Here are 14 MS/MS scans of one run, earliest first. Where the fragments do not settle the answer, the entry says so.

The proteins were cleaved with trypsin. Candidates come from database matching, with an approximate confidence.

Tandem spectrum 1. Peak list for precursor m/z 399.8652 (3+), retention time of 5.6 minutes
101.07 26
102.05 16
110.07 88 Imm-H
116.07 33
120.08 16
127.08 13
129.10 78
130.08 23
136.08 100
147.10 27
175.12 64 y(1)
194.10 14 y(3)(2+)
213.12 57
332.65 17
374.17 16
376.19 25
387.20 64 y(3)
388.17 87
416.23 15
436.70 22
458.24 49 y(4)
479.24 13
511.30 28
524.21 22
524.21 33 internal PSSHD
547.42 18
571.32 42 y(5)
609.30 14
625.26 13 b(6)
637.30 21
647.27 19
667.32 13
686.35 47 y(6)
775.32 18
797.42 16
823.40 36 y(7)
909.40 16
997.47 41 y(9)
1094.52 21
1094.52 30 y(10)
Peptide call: TPSSHDLAPDR at M+2
Confidence: almost certain
Chemical formula: C49H78N16O19
Calculated mass: 1194.5629 Da
Intensity explained: 40%
Bond coverage: 8 of 10
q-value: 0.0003

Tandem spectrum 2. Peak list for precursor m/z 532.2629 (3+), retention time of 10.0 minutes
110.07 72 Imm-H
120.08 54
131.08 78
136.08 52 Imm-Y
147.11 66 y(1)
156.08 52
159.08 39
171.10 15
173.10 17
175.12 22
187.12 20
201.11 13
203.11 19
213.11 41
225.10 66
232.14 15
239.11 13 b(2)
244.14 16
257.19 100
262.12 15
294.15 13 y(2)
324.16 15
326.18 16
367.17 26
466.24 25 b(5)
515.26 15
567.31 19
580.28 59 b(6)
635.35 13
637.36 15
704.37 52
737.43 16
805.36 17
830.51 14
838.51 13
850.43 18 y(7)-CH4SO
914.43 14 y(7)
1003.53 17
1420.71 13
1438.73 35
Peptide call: HTGAVNVSQEYLM[Oxidation]K at M+2
Confidence: almost certain
Chemical formula: C68H109N19O23S
Calculated mass: 1591.7664 Da
Intensity explained: 27%
Bond coverage: 6 of 13
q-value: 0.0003

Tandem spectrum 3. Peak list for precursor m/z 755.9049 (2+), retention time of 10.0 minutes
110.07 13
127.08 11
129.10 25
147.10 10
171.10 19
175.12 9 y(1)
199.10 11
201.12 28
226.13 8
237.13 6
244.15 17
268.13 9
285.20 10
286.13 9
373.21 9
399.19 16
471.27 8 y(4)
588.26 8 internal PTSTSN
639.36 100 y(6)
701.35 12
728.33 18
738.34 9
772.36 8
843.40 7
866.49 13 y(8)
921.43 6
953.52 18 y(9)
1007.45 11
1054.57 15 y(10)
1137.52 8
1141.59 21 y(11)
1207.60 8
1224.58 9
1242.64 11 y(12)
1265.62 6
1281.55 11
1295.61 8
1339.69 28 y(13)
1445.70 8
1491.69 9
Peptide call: VAPTSTSNIPAPQAR at M+1
Confidence: almost certain
Chemical formula: C64H108N20O22
Calculated mass: 1508.7947 Da
Intensity explained: 41%
Bond coverage: 9 of 14
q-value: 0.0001

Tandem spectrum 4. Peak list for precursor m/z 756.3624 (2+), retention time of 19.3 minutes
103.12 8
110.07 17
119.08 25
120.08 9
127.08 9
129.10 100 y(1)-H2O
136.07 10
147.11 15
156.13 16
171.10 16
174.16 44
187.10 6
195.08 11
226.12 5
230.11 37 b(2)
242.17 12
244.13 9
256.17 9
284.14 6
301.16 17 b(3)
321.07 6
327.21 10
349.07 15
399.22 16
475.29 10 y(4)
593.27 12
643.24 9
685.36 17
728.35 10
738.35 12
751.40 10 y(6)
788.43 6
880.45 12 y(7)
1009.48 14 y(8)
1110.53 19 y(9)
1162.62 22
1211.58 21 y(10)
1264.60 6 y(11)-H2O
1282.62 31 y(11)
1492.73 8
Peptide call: TQATTEEFESQLK
Confidence: almost certain
Chemical formula: C64H102N16O26
Calculated mass: 1510.7151 Da
Error: -3.2 ppm
Intensity explained: 43%
Bond coverage: 7 of 12
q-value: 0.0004

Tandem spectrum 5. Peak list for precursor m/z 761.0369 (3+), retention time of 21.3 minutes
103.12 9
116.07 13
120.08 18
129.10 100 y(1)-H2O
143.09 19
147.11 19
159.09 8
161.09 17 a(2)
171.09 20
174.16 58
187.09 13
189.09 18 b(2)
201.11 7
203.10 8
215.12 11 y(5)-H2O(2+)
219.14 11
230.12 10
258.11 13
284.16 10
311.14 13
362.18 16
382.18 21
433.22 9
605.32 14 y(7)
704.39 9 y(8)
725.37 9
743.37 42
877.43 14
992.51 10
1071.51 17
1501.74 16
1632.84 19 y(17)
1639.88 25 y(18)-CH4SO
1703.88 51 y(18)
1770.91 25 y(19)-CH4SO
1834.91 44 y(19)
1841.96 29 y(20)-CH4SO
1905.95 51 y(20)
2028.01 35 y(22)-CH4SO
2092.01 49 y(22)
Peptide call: STGEAMAM[Oxidation]GERPSAALVSAAASAK at M+1
Confidence: about even
Lower-ranked matches: STGEAMAMGERP[Oxidation]SAALVSAAASAK at M+1 (less likely); STGEAM[Oxidation]AMGERPSAALVSAAASAK at M+1 (less likely)

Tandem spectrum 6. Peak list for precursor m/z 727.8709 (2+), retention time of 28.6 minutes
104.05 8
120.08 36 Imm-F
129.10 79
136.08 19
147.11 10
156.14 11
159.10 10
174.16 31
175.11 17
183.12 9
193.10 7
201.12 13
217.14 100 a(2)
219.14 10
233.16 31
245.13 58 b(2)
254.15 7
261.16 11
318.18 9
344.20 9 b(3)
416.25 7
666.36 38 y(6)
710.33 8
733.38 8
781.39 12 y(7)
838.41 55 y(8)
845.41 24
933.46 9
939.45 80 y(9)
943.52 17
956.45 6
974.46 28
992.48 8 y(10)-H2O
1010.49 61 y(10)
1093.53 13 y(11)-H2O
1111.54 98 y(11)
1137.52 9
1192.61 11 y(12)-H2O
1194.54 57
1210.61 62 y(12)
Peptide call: MIVTATGDSTFVGR
Confidence: almost certain
Chemical formula: C62H103N17O21S
Calculated mass: 1453.7235 Da
Error: +2.6 ppm
Intensity explained: 59%
Bond coverage: 7 of 13
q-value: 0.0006

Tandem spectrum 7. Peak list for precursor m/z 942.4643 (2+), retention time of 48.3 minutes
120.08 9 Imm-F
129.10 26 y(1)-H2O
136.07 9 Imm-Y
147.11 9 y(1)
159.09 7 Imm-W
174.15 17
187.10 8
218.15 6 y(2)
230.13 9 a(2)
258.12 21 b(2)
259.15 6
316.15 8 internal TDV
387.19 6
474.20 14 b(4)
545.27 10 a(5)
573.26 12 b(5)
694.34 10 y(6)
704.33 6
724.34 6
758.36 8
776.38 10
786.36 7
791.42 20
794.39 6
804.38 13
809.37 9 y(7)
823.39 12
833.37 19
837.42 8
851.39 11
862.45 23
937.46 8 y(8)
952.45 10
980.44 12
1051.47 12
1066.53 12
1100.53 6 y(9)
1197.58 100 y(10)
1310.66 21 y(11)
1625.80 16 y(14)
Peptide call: AWTDVLPYKDAEEFAK at M+1
Confidence: almost certain
Chemical formula: C88H127N19O27
Calculated mass: 1881.9149 Da
Intensity explained: 57%
Bond coverage: 10 of 15
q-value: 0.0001

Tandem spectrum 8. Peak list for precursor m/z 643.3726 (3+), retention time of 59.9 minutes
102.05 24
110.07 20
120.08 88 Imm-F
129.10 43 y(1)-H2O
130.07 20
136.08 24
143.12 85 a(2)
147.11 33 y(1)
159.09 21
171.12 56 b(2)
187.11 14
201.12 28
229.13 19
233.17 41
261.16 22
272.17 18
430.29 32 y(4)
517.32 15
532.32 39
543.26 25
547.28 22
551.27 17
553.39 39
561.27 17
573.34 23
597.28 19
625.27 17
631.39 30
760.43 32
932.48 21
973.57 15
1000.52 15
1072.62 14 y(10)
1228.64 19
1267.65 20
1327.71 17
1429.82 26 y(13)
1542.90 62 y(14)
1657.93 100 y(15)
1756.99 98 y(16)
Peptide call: AVVDLSNRPFAVIDLGLK at M+1
Confidence: about even

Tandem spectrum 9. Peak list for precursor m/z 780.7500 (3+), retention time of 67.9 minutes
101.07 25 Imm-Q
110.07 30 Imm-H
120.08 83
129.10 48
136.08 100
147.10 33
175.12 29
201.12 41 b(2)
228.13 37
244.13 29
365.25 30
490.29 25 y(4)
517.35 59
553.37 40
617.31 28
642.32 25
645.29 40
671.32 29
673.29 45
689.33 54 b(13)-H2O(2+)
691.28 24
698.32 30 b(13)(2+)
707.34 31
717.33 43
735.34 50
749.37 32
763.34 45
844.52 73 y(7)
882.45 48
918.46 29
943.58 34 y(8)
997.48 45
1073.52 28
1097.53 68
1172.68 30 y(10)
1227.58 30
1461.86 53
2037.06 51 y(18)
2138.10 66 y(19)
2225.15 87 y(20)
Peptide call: ISTGQNDAHELTQVILQTLEK at M+2
Confidence: highly likely
Chemical formula: C100H168N28O36
Calculated mass: 2337.2176 Da
Intensity explained: 32%
Bond coverage: 7 of 20
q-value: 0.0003

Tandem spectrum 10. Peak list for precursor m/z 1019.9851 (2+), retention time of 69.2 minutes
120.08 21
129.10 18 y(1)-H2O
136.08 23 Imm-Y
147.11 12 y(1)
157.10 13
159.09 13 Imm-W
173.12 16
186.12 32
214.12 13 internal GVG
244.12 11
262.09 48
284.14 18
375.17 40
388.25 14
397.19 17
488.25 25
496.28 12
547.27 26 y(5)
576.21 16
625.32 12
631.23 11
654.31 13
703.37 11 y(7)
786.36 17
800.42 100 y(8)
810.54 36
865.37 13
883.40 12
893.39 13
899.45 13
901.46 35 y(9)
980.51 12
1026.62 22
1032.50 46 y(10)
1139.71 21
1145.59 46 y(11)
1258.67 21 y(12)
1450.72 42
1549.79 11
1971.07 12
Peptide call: EEGYDWLIMTPGVGLDDK at M+1
Confidence: highly likely
Chemical formula: C91H136N20O31S
Calculated mass: 2036.9401 Da
Intensity explained: 40%
Bond coverage: 8 of 17
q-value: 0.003

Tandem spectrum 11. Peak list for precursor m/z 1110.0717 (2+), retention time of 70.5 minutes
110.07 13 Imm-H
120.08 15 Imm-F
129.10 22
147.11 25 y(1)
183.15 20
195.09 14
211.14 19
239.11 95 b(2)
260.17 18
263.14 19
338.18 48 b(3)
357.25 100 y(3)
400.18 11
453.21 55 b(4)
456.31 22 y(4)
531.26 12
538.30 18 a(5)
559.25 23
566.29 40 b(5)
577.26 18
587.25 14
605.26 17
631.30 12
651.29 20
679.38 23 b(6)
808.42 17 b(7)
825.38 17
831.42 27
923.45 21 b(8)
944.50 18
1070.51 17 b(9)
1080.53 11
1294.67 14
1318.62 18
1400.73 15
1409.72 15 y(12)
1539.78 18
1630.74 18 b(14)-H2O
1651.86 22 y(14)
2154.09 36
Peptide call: THVDILEDFSFENTIVPLK at M+2
Confidence: highly likely
Lower-ranked matches: THVDILEDFSFEN[Deamidated]TIVPLK at M+1 (less likely)
Chemical formula: C102H157N23O32
Calculated mass: 2216.1365 Da
Intensity explained: 57%
Bond coverage: 11 of 18
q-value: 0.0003

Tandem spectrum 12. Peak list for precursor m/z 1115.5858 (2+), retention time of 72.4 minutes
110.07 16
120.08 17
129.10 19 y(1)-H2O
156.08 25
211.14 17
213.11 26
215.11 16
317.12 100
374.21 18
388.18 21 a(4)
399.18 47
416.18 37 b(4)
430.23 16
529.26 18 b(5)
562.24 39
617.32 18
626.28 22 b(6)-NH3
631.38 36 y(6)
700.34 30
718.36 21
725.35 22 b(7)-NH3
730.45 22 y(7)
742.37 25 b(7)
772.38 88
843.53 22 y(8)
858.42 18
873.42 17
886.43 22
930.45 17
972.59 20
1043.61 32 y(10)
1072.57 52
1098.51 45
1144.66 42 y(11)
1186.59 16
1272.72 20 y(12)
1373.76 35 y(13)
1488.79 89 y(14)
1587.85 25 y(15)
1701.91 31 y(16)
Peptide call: SNDVLNVDTQTAELVNSLGLK
Confidence: almost certain
Chemical formula: C94H160N26O36
Calculated mass: 2229.1489 Da
Error: +3.7 ppm
Intensity explained: 43%
Bond coverage: 11 of 20
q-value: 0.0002

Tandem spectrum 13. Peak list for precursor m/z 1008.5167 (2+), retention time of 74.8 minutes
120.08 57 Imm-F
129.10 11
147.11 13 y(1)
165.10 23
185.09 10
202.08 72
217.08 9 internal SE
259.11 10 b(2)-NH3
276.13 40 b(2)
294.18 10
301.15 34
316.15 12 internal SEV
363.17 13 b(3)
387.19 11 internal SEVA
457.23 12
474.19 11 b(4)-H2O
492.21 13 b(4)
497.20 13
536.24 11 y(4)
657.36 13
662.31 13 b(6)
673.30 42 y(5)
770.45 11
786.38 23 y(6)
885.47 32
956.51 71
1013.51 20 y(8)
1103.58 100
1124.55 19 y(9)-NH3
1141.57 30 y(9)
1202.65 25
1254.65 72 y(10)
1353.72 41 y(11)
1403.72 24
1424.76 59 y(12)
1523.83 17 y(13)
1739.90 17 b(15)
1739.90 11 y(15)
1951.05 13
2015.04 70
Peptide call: FQSEVAVLQNIIHEMEK at M+1
Confidence: almost certain
Chemical formula: C89H143N23O28S
Calculated mass: 2014.0194 Da
Intensity explained: 51%
Bond coverage: 13 of 16
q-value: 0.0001

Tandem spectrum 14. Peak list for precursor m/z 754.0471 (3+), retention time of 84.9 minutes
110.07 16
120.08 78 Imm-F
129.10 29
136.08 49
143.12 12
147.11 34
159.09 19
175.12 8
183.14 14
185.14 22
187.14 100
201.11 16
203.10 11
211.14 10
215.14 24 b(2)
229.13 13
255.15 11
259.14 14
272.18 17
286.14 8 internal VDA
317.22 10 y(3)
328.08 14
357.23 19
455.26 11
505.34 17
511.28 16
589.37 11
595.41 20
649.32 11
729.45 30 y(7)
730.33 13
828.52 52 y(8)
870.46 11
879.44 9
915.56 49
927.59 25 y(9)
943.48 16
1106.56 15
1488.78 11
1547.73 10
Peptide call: TIGSDSEFFSNM[Oxidation]VVDALLAVK at M+1
Confidence: highly likely
Chemical formula: C100H159N23O34S
Calculated mass: 2258.1141 Da
Intensity explained: 26%
Bond coverage: 5 of 20
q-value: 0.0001